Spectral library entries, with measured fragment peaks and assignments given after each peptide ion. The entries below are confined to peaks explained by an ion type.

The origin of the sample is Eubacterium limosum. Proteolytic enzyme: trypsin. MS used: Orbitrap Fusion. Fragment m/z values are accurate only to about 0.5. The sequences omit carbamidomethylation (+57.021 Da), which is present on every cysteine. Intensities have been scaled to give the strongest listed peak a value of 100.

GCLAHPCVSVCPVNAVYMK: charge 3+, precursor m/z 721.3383
441.23 8 y3
461.36 24 y8 2+
539.19 7 b5
541.40 64 y9 2+ or b10 2+
591.11 13 y10 2+
612.61 31 b11-H2O 2+
621.54 81 b11 2+
669.63 11 b12 2+
812.26 13 b15 2+ or y14 2+
861.70 8 b16 2+
895.53 6 b8
916.89 13 y16 2+
921.58 100 y8
922.68 29 y8 13C
943.41 12 b17 2+
973.18 5 y17 2+
982.48 19 b9
1081.51 38 y9 or b10
1241.72 5 b11
Confidence: almost certain

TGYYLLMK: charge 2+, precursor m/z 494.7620
159.13 18 b2
322.20 29 b3
391.38 14 y3
392.32 3 y3 13C
415.76 22 y6 2+
485.57 66 precursor-H2O 2+
504.40 16 y4
505.41 7 y4 13C
598.43 7 b5
667.41 100 y5
668.46 43 y5 13C
693.40 4 b6-H2O
711.42 47 b6
712.40 19 b6 13C
824.53 6 b7-H2O
830.52 88 y6
831.44 49 y6 13C
842.43 10 b7
843.52 4 b7 13C
887.59 21 y7
888.56 13 y7 13C
Confidence: almost certain

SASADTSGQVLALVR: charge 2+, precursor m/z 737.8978
274.19 29 y2
387.27 54 y3
388.21 8 y3 13C
432.19 13 b5
458.29 75 y4
459.35 10 y4 13C
515.25 13 b6-H2O
533.18 9 b6
571.41 43 y5
572.39 15 y5 13C
602.15 12 b7-H2O
615.47 11 y12 2+
620.25 17 b7
658.86 29 y13 2+
670.51 22 y6
729.07 100 precursor-H2O 2+
798.48 9 y7
805.29 9 b9
855.43 64 y8
856.34 22 y8 13C
886.28 13 b10-H2O
904.25 31 b10
942.49 40 y9
943.52 15 y9 13C
999.45 21 b11-H2O
1000.51 9 b11-H2O 13C
1017.42 40 b11
1018.43 17 b11 13C
1043.62 28 y10
1044.67 10 y10 13C
1070.47 16 b12-H2O
1088.41 37 b12
1089.40 14 b12 13C
1158.52 11 y11
1159.56 10 y11 13C
1201.57 28 b13
1202.57 12 b13 13C
1229.59 9 y12
1282.65 14 b14-H2O
1300.54 38 b14
1301.58 13 b14 13C
Confidence: almost certain

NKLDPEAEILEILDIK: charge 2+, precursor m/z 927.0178
338.23 5 b3-H2O
356.18 7 b3
471.25 29 b4
472.28 6 b4 13C
601.34 10 y5
768.40 7 b7
869.93 4 y15 2+
897.33 8 b8
956.37 9 y8
1085.51 4 y9
1123.43 12 b10
1124.56 5 b10 13C
1252.61 7 b11
1364.63 3 y12-H2O
1382.69 100 y12
1383.76 51 y12 13C
1478.81 10 b13
1497.75 37 y13
1498.84 12 y13 13C
1593.72 22 b14
1594.75 18 b14 13C
1610.83 15 y14
1611.80 7 y14 13C
1706.87 4 b15
Confidence: almost certain

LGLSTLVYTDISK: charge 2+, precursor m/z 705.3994
234.08 5 y2
284.21 8 b3
347.25 6 y3
371.19 5 b4
454.23 12 b5-H2O
462.27 24 y4
463.24 5 y4 13C
472.24 8 b5
557.31 5 a6
563.29 38 y5
564.34 6 y5 13C
567.32 20 b6-H2O
585.39 26 b6
586.36 5 b6 13C
620.48 13 y11 2+
656.42 6 a7
666.47 18 b7-H2O
684.41 43 b7
685.37 10 b7 13C
696.37 28 precursor-H2O 2+
726.34 88 y6
727.33 29 y6 13C
825.40 100 y7
826.38 38 y7 13C
847.52 8 b8
930.50 9 b9-H2O
938.45 40 y8
939.49 15 y8 13C
948.49 8 b9
949.67 6 b9 13C
1039.54 28 y9
1040.47 13 y9 13C
1063.55 6 b10
1126.56 33 y10
1127.48 17 y10 13C
1176.57 10 b11
Confidence: almost certain